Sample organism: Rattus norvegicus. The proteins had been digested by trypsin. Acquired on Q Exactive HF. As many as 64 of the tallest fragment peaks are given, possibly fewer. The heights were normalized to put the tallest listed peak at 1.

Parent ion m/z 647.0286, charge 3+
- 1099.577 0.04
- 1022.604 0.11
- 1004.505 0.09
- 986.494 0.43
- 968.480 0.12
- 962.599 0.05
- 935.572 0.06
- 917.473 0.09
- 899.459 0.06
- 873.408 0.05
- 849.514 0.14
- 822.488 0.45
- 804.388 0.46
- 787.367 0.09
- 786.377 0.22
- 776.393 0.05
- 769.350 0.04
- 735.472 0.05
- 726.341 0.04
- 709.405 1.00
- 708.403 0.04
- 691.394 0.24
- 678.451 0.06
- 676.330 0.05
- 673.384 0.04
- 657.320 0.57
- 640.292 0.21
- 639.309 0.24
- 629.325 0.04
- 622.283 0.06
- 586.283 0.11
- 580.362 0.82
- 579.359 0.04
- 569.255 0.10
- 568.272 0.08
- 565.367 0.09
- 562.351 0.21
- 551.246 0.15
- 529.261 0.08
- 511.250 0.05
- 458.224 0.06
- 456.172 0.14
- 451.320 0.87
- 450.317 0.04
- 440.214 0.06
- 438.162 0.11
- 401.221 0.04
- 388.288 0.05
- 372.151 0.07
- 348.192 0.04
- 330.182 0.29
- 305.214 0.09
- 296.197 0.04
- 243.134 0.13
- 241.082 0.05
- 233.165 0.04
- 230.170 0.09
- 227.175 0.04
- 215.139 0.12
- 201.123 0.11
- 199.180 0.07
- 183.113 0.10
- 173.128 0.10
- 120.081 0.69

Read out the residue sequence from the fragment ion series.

The precursor has m/z 647.0286 and charge 3+, which gives a neutral mass of 1938.064 Da.

Reading from the C-terminal end, the y series starts at water plus a proton (19.018):
y1 451.320: +432.302 = K(+304.21)
y2 580.362: +129.042 = E
y3 709.405: +129.043 = E
y4 822.488: +113.083 = L/I
y5 935.572: +113.084 = L/I
y6 1022.604: +87.032 = S
From the end of the y ladder to the whole peptide (MH+): 916.47 = residues left unassigned

b series, N-terminal residue first, counted from a proton (1.007):
b(n) 372.151: +371.144 = residues left unassigned
b(n) 586.283: +214.132 = a gap that may be L/I + T (this step gives no order)
b(n) 657.320: +71.037 = A
b(n) 804.388: +147.068 = F
b(n) 917.473: +113.085 = L/I
b(n) 1004.505: +87.032 = S

Result: <371.144><214.132>AFLSLLEEK(+304.21), incomplete where a mass is shown. Each L may be isoleucine.

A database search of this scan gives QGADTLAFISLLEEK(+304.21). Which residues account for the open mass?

QGAD accounts for the 371.144 gap (calc. 371.144).
TL accounts for the 214.132 gap (calc. 214.132).
The whole peptide comes to 1938.063 Da, against 1938.064 measured.

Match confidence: 0.99
Explained peaks: immonium F = 120.081, int. IS-CO = 173.128, int. IS-H2O = 183.113, int. LL-CO = 199.180, int. IS = 201.123, int. TL = 215.139, int. LL = 227.175, int. LE = 243.134, intact tag = 305.214, int. FIS-H2O = 330.182, int. FIS = 348.192, b4 = 372.151, y1 = 451.320, b5-NH3 = 456.172, y2-H2O = 562.351, b6-H2O = 568.272, b6-NH3 = 569.255, y2 = 580.362, b6 = 586.283, a7 = 629.325, b7-H2O = 639.309, b7-NH3 = 640.292, b7 = 657.320, y3-H2O = 691.394, y3 = 709.405, a8 = 776.393, b8-H2O = 786.377, b8-NH3 = 787.367, b8 = 804.388, y4 = 822.488, b9-H2O = 899.459, b9 = 917.473, y5 = 935.572, b10-H2O = 986.494, b10 = 1004.505, y6 = 1022.604, b11-H2O = 1099.577